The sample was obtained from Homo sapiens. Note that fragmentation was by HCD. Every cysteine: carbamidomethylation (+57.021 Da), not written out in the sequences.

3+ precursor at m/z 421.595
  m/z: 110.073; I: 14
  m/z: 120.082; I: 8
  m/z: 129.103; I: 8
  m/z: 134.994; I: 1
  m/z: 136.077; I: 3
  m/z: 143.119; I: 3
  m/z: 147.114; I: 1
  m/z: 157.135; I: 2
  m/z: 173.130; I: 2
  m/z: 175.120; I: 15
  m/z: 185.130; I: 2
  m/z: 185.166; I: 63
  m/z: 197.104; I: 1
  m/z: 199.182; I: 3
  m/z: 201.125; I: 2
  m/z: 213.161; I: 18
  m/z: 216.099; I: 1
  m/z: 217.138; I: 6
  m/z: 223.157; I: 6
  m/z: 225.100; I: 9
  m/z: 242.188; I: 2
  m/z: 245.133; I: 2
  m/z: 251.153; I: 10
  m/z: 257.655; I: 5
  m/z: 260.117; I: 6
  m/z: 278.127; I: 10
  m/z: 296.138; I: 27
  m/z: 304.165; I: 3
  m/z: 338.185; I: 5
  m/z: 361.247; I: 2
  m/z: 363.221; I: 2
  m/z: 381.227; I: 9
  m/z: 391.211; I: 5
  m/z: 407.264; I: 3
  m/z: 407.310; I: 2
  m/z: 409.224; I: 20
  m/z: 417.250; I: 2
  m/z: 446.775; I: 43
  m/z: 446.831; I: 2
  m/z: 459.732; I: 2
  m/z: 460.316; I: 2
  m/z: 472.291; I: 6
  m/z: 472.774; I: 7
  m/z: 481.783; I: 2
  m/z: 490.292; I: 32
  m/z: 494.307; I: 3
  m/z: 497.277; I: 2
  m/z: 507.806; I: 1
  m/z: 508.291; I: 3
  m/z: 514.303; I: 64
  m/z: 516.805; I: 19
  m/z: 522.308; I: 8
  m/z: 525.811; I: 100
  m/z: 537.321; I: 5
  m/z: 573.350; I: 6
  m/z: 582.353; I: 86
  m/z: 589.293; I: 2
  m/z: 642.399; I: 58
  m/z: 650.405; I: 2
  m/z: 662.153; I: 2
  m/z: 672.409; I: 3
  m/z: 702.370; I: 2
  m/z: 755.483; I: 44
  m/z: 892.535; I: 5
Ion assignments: 110.07: imm(H), 157.14: internal LA-CO, 175.12: y1, 185.13: internal LA, 185.17: a2, 197.10: internal SH-CO, 213.16: b2, 223.16: internal HL-CO, 225.10: internal SH, 242.19: internal LK, 251.15: internal HL, 257.66: y4++, 278.13: internal ASH-H2O, 296.14: internal ASH, 304.17: y2, 338.19: internal SHL, 409.22: internal LASH, 417.25: y3, 446.78: y7++, 481.78: y8-NH3++, 490.29: y8++, 497.28: y4-NH3, 508.29: b5, 514.30: y4, 516.81: y9-H2O++, 525.81: y9++, 573.35: y10-H2O++, 582.35: y10++, 642.40: y5, 755.48: y6, 892.54: y7
Candidate sequences:
* VLASHLKPLER (firm)
Mods: none
Calculated mass: 1261.7507 Da
Cleavages seen: 10 of 10
Precursor neutral mass: 1261.763 Da
Stretches of unproven order: none